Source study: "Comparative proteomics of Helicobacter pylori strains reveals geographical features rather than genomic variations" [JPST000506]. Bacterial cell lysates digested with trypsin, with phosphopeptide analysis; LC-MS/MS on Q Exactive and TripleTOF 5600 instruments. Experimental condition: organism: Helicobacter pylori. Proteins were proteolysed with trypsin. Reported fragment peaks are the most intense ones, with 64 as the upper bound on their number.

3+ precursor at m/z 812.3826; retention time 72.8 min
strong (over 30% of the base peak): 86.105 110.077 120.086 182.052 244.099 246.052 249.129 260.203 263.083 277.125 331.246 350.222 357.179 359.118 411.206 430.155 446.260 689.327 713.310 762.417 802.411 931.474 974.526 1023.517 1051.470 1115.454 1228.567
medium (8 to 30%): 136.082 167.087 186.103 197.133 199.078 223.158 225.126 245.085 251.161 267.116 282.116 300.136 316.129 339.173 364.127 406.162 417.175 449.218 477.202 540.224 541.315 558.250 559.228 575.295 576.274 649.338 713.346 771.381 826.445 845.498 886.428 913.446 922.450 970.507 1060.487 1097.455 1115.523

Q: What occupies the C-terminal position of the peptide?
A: It is lysine (K).

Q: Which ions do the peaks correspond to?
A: 260.203 = y2 +LK | 331.246 = y3 +A | 446.260 = y4 +D | 575.295 = y5 +E | 689.327 = y6 +N | 802.411 = y7 +I | 931.474 = y8 +E | 1060.487 = y9 +E | 364.127 = b3 +DM(+15.99)T | 477.202 = b4 +I | 576.274 = b5 +V | 713.346 = b6 +H | 357.179 = b6(2+) | 826.445 = b7 +L | 1115.454 = b9 +C(+57.02)E | 558.250 = b9(2+) | 1228.567 = b10 +I | 913.446 = y8-18 | 649.338 = b6-64 | 762.417 = b7-64 | 1097.455 = b9-18 | 922.450 = b15-17(2+) | 350.222 = int(IVH) | 359.118 = int(NED) | 406.162 = int(FEE) | 430.155 = int(NEDA) | 540.224 = int(HLC(+57.02)E)

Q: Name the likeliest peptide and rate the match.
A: DM(+15.99)TIVHLC(+57.02)EIFEEINEDALK
Match probability: 99%

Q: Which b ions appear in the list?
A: b3, b4, b5, b6, b7, b9 and b10.

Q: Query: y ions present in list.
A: y2, y3, y4, y5, y6, y7, y8 and y9.

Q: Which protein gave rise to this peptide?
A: 2-ketoisovalerate ferredoxin oxidoreductase (BB451_04780, A0AAW9KFR5, Helicobacter pylori), residues 367 to 386 (shared; other genes: 4).